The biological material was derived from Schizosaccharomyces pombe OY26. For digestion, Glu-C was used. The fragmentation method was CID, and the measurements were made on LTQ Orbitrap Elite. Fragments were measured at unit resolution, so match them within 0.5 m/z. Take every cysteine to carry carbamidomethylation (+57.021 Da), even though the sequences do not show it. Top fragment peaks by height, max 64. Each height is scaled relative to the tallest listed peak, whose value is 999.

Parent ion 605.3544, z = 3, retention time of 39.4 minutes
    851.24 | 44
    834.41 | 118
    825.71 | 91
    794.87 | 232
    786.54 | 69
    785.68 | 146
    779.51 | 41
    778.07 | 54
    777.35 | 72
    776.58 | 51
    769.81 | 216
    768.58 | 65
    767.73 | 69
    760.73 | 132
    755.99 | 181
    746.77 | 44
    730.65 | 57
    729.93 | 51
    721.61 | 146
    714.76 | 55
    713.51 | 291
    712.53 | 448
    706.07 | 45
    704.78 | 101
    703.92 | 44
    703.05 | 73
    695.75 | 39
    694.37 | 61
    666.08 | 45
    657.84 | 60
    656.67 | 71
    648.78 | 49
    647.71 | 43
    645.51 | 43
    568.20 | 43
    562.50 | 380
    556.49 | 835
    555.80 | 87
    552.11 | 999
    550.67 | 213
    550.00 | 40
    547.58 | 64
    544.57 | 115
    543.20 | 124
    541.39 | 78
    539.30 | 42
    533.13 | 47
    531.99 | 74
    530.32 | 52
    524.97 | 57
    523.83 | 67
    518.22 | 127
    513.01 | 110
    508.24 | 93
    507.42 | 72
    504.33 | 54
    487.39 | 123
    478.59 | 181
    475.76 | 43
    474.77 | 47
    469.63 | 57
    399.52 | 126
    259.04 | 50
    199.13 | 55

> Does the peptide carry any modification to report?
No modifications to list.

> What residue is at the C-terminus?
Glutamate (E).

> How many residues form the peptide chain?
Its length is 15 residues.

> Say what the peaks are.
259.04 → y2-18
513.01 → b8^2
518.22 → y4
552.11 → y9^2
556.49 → b9^2
666.08 → y11^2
694.37 → b6-18
712.53 → b6
729.93 → y12^2
760.73 → b13-18^2
769.81 → b13^2
785.68 → y13-18^2
794.87 → y13^2
834.41 → b14^2

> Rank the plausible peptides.
1. LIEKIDRRSGKKIEE, probability 99%

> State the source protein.
Elongation factor 1-alpha-A (tef101, P0CT53), residues 373 to 387; the same sequence is also encoded elsewhere (other genes: 1).

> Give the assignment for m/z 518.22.
m/z 518.22 corresponds to y4, i.e. the last 4 residues (KIEE), charge 1+.

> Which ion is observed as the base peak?
Ion y9^2 is the peak at m/z 552.11: the last 9 residues (RRSGKKIEE), charge 2+.

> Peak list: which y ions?
y4, y9, y11, y12 and y13.